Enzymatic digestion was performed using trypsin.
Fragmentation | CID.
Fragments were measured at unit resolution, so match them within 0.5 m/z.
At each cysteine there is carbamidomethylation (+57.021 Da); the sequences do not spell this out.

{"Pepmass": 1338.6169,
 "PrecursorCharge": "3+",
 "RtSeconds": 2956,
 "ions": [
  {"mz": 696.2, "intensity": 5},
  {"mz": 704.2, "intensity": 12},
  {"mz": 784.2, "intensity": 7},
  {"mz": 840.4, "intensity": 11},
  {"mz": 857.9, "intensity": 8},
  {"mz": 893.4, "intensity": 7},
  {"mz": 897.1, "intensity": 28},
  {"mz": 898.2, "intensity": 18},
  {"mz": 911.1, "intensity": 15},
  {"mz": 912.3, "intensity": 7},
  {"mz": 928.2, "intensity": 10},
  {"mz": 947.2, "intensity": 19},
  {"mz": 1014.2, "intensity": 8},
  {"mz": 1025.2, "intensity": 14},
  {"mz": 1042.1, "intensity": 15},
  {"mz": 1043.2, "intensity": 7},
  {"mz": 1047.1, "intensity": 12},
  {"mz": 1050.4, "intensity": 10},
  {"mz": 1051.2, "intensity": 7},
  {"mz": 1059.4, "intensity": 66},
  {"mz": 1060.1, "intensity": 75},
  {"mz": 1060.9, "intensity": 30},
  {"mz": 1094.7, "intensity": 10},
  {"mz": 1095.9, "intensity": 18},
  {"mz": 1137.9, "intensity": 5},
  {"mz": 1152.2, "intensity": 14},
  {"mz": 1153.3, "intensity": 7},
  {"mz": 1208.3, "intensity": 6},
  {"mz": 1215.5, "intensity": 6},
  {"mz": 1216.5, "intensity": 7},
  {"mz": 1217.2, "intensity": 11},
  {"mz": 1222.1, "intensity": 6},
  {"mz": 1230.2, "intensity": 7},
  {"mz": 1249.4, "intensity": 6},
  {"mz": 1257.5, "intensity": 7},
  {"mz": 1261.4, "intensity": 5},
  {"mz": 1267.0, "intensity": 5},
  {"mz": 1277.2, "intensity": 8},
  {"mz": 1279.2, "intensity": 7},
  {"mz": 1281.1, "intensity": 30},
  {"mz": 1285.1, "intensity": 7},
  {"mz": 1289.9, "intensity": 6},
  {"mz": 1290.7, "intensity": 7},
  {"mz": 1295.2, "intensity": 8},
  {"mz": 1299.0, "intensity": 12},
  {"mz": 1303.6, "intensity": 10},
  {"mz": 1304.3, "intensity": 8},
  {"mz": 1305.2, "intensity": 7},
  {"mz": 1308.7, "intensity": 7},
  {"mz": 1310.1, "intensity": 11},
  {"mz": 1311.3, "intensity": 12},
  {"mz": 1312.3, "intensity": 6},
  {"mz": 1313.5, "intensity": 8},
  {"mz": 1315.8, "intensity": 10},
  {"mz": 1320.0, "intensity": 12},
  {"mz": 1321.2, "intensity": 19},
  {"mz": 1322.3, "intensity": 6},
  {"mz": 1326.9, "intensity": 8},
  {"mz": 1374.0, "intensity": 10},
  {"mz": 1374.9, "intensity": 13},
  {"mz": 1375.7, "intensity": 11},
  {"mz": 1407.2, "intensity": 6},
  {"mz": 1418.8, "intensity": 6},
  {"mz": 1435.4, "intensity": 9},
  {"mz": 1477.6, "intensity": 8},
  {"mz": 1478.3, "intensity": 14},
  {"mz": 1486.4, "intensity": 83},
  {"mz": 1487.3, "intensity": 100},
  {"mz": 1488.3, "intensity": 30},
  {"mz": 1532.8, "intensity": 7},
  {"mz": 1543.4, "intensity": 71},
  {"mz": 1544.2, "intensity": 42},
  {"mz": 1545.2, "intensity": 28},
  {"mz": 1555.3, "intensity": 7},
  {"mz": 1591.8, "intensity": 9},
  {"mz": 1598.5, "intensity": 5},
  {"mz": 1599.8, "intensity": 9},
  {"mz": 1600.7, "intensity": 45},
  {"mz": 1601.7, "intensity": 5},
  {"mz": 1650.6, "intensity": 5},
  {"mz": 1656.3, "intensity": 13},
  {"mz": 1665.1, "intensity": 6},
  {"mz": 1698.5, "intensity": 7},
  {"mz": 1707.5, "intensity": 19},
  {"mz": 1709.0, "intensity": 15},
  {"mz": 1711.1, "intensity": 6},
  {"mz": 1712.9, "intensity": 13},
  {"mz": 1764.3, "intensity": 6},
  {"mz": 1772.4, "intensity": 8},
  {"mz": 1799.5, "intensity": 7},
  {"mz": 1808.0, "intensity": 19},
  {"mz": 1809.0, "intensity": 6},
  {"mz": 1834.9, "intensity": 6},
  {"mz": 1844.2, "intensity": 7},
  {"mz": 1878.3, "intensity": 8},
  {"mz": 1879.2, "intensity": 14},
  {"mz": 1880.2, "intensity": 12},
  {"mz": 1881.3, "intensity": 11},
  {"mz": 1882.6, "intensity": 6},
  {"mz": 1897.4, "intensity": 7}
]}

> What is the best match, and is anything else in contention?
QAEAAESQLNPQADEENAPQVNSSVETETNKDLEEAK
Probability correct: 0.99

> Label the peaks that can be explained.
704.2: y6, 840.4: y15++, 947.2: y17++, 1059.4: y19++, 1152.2: y21++, 1216.5: y22++, 1281.1: y23++, 1374.0: y25++, 1486.4: y27++, 1543.4: y28++, 1600.7: y29++, 1772.4: y32++, 1808.0: y33++

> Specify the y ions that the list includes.
y6, y15, y17, y19, y21, y22, y23, y25, y27, y28, y29, y32 and y33.

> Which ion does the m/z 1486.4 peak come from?
What appears at m/z 1486.4 is y27++, namely the last 27 residues (PQADEENAPQVNSSVETETNKDLEEAK), charge 2+.

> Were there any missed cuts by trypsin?
1, namely after K31.